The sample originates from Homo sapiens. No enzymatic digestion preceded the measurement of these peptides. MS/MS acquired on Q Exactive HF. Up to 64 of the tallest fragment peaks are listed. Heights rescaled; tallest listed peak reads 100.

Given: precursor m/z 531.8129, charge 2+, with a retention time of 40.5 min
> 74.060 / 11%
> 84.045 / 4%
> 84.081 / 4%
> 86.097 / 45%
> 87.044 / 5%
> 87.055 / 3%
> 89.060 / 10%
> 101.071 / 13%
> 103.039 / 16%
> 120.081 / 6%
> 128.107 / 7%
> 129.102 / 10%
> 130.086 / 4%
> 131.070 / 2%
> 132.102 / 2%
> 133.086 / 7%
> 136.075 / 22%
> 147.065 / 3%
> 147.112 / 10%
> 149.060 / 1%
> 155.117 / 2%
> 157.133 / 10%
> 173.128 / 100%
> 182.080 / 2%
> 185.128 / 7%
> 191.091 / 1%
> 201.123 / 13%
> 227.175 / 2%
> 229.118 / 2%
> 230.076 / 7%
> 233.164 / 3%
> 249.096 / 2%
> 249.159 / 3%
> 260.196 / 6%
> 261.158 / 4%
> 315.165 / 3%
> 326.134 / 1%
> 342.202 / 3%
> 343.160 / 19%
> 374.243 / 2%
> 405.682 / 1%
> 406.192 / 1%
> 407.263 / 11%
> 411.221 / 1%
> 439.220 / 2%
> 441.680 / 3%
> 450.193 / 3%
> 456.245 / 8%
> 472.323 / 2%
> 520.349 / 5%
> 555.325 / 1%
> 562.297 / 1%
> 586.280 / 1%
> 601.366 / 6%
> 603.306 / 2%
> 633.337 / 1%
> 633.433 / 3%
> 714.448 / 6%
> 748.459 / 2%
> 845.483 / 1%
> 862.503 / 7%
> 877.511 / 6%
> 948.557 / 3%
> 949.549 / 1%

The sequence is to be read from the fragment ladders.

Precursor neutral mass is 1061.611 Da (m/z 531.8129, charge state 2+).

The y ions, taken from the C-terminus, build up from water plus a proton (19.018):
y1 147.112: +128.094 = K
y2 260.196: +113.084 = L/I
y3 407.263: +147.067 = F
y4 520.349: +113.086 = L/I
y5 633.433: +113.084 = L/I
y6 748.459: +115.026 = D
y7 862.503: +114.044 = N
From: last y ion; to: whole peptide (MH+); difference: 200.12 = tentatively L/I + S, or T + V, order unknown

The b series is read from the N-terminus and starts from a proton (1.007):
b2 201.123: +200.116 = tentatively L/I + S, or T + V, order unknown
b3 315.165: +114.042 = N

So far the sequence reads [200.116 Da]NDLLFLK, with masses in place of the unread parts. Each L may be isoleucine.

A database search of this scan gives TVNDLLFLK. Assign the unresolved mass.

TV weighs 200.116, for the gap of 200.116.
The peptide's calculated mass is 1061.612 Da.

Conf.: 0.99
Peak labels:
- 147.11: y(1)
- 260.20: y(2)
- 407.26: y(3)
- 520.35: y(4)
- 633.43: y(5)
- 748.46: y(6)
- 862.50: y(7)
- 201.12: b(2)
- 315.17: b(3)
- 129.10: y(1)-H2O
- 130.09: y(1)-NH3
- 845.48: y(7)-NH3
- 74.06: a(1)
- 173.13: a(2)
- 227.18: int(LL)
- 229.12: int(DL)
- 230.08: int(ND)
- 233.16: int(LF-CO)
- 261.16: int(LF)
- 342.20: int(DLL)
- 343.16: int(NDL)
- 374.24: int(LLF)
- 456.25: int(NDLL)
- 84.08: imm. K-NH3
- 86.10: imm. L/I
- 87.06: imm. N
- 120.08: imm. F